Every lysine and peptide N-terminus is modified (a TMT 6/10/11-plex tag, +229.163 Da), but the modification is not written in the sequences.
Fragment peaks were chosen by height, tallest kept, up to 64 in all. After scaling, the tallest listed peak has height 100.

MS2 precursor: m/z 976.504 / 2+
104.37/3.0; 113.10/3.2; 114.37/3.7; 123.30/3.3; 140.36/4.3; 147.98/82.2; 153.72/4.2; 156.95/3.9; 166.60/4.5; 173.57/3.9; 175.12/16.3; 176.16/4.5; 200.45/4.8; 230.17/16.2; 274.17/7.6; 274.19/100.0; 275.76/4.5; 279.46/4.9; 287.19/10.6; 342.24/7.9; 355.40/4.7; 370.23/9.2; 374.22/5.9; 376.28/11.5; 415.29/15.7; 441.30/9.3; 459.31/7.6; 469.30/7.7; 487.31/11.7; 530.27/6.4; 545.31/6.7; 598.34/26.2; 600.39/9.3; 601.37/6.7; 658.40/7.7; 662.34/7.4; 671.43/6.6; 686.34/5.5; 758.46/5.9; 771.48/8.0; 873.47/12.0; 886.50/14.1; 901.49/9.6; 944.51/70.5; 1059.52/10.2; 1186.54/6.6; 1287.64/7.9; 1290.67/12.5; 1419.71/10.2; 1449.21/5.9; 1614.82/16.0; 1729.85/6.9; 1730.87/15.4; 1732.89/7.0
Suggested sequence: GM[Oxidation]VEFQEGVELVDVR
Confidence in the match: 0.99
Modified residues: oxidation on M2
Bonds covered: 7 of 14
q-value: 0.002
Protein: Integrin beta (ITGB4, A0A8C0M6I2)
Residues: 932-946
Stretches of unproven order: M2-V3, F5-E7, G8-E10, L11-D13
Fragment matches: 175.12 = y1; 274.19 = y2; 601.37 = y5; 886.50 = y8; 1290.67 = y11; 1419.71 = y12; 287.19 = b1; 662.34 = b4; 370.23 = b2-CH4SO; 469.30 = b3-CH4SO; 598.34 = b4-CH4SO; 873.47 = b6-CH4SO; 1059.52 = b8-CH4SO; 1287.64 = b10-CH4SO; 1614.82 = b13-CH4SO; 944.51 = precursor-CH4SO^2+; 230.17 = cleaved tag

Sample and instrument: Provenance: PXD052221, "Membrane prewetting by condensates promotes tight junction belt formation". The biological material was derived from Canis lupus familiaris. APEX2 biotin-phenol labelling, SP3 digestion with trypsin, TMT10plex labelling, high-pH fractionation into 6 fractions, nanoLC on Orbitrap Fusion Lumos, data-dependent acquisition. Digestion enzyme: trypsin. Mass spectrometer used: Orbitrap Fusion Lumos.